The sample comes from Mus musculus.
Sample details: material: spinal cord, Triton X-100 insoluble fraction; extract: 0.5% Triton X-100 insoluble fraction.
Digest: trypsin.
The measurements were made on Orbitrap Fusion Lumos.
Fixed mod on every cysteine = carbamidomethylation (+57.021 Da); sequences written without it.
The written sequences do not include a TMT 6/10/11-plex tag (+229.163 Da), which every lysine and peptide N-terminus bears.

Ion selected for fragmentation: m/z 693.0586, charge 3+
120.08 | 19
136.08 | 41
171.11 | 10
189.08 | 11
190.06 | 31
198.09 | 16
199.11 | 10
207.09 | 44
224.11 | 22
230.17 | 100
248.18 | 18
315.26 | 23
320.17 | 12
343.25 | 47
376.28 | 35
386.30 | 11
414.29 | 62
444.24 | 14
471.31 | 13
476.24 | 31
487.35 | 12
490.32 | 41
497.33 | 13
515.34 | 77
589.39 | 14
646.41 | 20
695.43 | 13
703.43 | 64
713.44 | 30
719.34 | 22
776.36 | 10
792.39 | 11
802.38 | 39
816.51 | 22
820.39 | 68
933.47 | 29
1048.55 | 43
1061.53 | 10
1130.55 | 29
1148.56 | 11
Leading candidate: MDWGTLQSILGGVNK
Estimated confidence: 99%
Molecular formula: C87[13C]8H155N21[15N]2O26S | Monoisotopic mass: 2076.1443 Da | Mass error: +4.6 ppm | Intensity explained: 47% | Backbone bonds with an ion: 12 of 14 | Neutral mass: 2076.154 Da | Residues the ladder does not order: M1-D2, W3-G4
Interpreted peaks: 230.17: cleaved tag, 820.39: b5, 703.43: y5, 490.32: y2, 802.38: b5-H2O, 376.28: y1, 476.24: b2, 1130.55: b8-H2O, 933.47: b6, 816.51: y6, 719.34: b4, 646.41: y4, 589.39: y3, 792.39: a5, 1148.56: b8, 1061.53: b7